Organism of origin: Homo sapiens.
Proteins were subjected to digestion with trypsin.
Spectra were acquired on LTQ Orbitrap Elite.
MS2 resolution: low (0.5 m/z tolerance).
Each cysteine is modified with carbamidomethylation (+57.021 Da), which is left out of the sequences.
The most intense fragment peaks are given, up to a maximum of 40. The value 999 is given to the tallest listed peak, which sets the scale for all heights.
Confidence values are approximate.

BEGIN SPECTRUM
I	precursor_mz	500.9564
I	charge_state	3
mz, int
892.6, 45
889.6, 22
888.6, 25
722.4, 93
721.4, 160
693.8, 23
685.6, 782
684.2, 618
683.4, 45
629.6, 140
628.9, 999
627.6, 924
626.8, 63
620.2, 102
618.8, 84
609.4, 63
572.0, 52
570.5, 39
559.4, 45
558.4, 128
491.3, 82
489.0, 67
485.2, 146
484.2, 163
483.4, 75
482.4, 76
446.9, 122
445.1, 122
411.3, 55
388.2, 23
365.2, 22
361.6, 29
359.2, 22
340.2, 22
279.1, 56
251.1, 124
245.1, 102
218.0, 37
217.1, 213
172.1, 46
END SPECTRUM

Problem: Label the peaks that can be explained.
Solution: a2 at 217.1, b2 at 245.1, b3 at 359.2, b8-H2O^2 at 445.1, y8^2 at 446.9, y4 at 482.4, y10^2 at 572.0, b5 at 609.4, y11-H2O^2 or y11-NH3^2 at 620.2, y11^2 at 628.9, y12^2 at 685.6, b8-H2O at 888.6, y8 at 892.6

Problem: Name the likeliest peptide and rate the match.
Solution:
1) MLNIHPSLLPSFK[Label:2H(4)] (99%)

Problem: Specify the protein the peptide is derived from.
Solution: Trifunctional purine biosynthetic protein adenosine-3 (GART, P22102), residues 911 to 923.